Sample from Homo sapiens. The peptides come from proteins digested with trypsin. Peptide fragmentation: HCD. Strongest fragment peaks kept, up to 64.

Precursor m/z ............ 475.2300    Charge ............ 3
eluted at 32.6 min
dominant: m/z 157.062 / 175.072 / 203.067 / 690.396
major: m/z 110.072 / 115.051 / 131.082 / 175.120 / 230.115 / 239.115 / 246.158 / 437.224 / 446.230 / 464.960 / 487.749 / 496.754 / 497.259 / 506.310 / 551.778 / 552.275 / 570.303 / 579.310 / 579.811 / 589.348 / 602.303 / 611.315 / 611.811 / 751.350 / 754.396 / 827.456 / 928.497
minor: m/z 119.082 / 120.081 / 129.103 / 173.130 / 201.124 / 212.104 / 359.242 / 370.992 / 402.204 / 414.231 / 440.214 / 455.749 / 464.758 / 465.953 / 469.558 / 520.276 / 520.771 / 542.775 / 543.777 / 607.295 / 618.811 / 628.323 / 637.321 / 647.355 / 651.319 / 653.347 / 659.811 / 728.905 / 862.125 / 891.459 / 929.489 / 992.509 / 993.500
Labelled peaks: y_1 175.120 | y_2 246.158 | y_3 359.242 | y_4 506.310 | y_5 653.347 | y_6 754.396 | y_7 891.459 | y_7++ 446.230 | y_8 992.509 | y_8++ 496.754 | y_10++ 611.315 | b_2 203.067 | y_5-CH4SO 589.348 | y_6-CH4SO 690.396 | y_7-CH4SO 827.456 | y_7-CH4SO++ 414.231 | y_7-H2O++ 437.224 | y_8-CH4SO++ 464.758 | y_8-H2O++ 487.749 | y_9-H2O++ 551.778 | y_9-NH3++ 552.275 | y_10-CH4SO++ 579.310 | y_10-H2O++ 602.303 | y_11-H2O++ 659.811 | a_2 175.072 | parent-NH3+++ 469.558 | internal-TQ-H2O 212.104 | internal-TQ 230.115 | internal-TH 239.115 | immonium H 110.072 | immonium F 120.081 | y_10-CH4SO++ 13C 579.811 | y_10++ 13C 611.811
Sequences that fit:
1. SDTQTHTM[Oxidation]FLAR (99%)
Modifications: oxidation on M8
Chemical formula: C59H94N18O21S
Calculated monoisotopic mass: 1422.6562 Da
Matched intensity: 63%
Source protein: Protein mono-ADP-ribosyltransferase PARP12 (PARP12, Q9H0J9)
Position in protein: 610-621
Order not fixed by the main ion series: S1-D2, T3-Q4